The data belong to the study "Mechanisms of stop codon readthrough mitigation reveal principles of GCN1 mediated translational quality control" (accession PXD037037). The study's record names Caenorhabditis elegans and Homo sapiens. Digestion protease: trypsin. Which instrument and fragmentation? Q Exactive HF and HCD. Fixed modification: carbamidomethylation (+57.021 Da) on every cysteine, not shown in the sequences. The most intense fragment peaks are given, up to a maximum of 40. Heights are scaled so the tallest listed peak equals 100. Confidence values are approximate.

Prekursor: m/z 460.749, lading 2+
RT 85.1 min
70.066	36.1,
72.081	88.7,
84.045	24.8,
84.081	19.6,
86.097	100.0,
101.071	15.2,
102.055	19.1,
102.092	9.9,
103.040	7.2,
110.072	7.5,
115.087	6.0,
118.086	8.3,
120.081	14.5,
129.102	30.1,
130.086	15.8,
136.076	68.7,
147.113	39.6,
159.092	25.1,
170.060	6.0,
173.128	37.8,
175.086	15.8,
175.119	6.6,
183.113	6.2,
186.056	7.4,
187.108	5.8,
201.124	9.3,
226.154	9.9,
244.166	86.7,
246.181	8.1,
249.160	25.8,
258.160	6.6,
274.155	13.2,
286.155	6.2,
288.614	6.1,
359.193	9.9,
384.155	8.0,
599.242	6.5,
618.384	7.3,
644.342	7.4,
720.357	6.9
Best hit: IYWVDPK
Conf.: good, 95%
Competing matches: none close
Theoretical neutral mass: 919.4804 Da
Intensity explained: 69%
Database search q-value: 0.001
Precursor neutral mass: 919.483 Da
Residues the ladder does not order: I1-Y2, W3-V4
Peak labels:
- imm. P, 70.066
- imm. V, 72.081
- imm. K-NH3, 84.081
- imm. L/I, 86.097
- y1-H2O+, 129.102
- y1-NH3+, 130.086
- imm. Y, 136.076
- y1+, 147.113
- imm. W, 159.092
- y2-H2O+, 226.154
- y2+, 244.166
- a2+, 249.160
- int WV-CO, 258.160
- int WV, 286.155
- y3+, 359.193
- y5+, 644.342